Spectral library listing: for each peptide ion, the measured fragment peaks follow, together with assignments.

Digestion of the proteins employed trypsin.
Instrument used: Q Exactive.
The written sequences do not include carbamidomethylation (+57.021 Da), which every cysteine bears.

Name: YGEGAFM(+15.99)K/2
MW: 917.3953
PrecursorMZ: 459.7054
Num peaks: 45
102.055 7 imm. E
119.050 8
120.081 26 imm. F
129.103 17 y1-H2O
130.086 5 y1-NH3
136.076 100 imm. Y
141.066 2
147.044 3
147.113 7 y1
148.076 5
157.134 2
159.076 2
175.119 3
183.114 1
187.144 1
191.118 2
193.097 6 a2
212.140 1
214.087 3
221.092 8 b2
225.043 2
230.150 7 y2-CH4SO
231.111 1
244.093 3 internal GEG
276.134 5 internal GAF
287.135 1
289.650 1
294.147 10 y2
295.111 1 internal FM(+15.99)
299.061 1
304.161 3
307.142 1
315.131 2 internal GEGA
359.170 2
373.135 6
377.219 3 y3-CH4SO
434.205 1
441.217 3 y3
442.267 1
489.876 1
505.274 3 y5-CH4SO
512.251 2 y4
634.323 2 y6-CH4SO
691.340 17 y7-CH4SO
756.353 2
Certainty: 99%

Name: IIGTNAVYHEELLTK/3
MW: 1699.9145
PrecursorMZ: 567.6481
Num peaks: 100
102.055 2 imm. E
104.054 3
110.072 34 imm. H
113.071 5
115.087 2
120.082 13
129.103 34 y1-H2O
130.087 28 y1-NH3
131.082 4
136.076 24 imm. Y
141.066 14
143.118 4
147.113 28 y1
157.134 26
158.093 10
159.077 6
159.092 3
169.134 7
171.114 4
173.129 3
175.120 7
185.093 2
185.129 27
185.166 2
197.128 2
199.181 100 a2
200.140 2
215.139 2
216.098 6
217.137 5
227.176 12 b2
230.151 9 y2-H2O
233.165 4
242.150 5
248.161 37 y2
253.093 7
255.110 13 internal GTN-H2O
256.167 10
267.109 9
272.170 3
273.118 16 internal GTN
281.128 2
285.155 7 internal NAV
287.136 6 internal TNA
301.130 14
316.162 11
326.146 7
344.157 29 internal GTNA
361.245 8 y3
371.168 10
372.177 4 internal EEL
378.140 4 internal HEE-H2O
396.151 8 internal HEE
398.204 8
400.199 4 internal VYH
430.175 8 internal YHE
432.203 2
435.240 3 y7++
443.230 4
474.329 4 y4
509.235 11 internal HEEL
509.284 5
559.216 11 internal YHEE
588.759 2
603.375 3 y5
617.272 4
622.318 7
644.301 3
646.331 8
658.287 3
672.301 15
714.414 3
715.359 7
732.415 10 y6
743.351 5
771.366 7
785.379 7
786.392 4
809.397 19
842.410 2
849.276 3
869.478 24 y7
884.443 2
924.427 14
956.442 2
1001.428 14
1032.540 43 y8
1042.532 2
1061.474 15
1086.523 2
1097.508 2
1114.521 10
1131.622 9
1132.601 13
1202.625 3
1227.603 4 b11
1233.531 7
1235.518 2
1332.611 5
1576.805 2
Certainty: 99%